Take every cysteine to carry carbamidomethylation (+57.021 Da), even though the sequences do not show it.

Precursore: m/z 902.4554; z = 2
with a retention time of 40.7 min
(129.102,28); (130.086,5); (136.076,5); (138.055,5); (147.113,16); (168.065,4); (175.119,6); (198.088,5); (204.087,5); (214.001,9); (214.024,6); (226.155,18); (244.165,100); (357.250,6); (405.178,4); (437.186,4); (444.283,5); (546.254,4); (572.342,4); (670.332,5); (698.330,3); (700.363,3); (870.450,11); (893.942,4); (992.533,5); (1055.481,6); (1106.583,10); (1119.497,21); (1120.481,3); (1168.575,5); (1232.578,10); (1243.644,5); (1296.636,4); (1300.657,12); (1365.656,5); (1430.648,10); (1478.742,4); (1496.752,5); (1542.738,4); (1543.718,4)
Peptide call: LGSM[+15.9949]VGHNSGYIQSLPK - 99%
Monoisotopic mass: 1802.8985 Da
Bond coverage: 11 of 16
From protein: Nucleosome assembly protein 1-like 1 (DPMN_000797, A0A9D4RQ98)
Species: Dreissena polymorpha
Neutral mass: 1802.896 Da
Residues the ladder does not order: L1-M4, S9-Y11
Fragment annotation:
| m/z | ion |
|---|---|
| 129.102 | y1-H2O |
| 130.086 | y1-NH3 |
| 136.076 | Y immonium |
| 147.113 | y1 |
| 226.155 | y2-H2O |
| 244.165 | y2 |
| 357.250 | y3 |
| 405.178 | b4 |
| 444.283 | y4 |
| 572.342 | y5 |
| 670.332 | a7 |
| 698.330 | b7 |
| 700.363 | y13++ |
| 893.942 | prec-NH3++ |
| 992.533 | y9 |
| 1106.583 | y10 |
| 1119.497 | b11 |
| 1168.575 | b12-CH4SO |
| 1232.578 | b12 |
| 1243.644 | y11 |
| 1296.636 | b13-CH4SO |
| 1300.657 | y12 |
| 1430.648 | b14-NH3 |
| 1496.752 | b15-CH4SO |
| 1542.738 | b15-H2O |
| 1543.718 | b15-NH3 |

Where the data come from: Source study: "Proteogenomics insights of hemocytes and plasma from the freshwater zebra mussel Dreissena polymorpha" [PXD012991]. Organism: Dreissena polymorpha. The protease used was trypsin. The measurements were made on Q Exactive.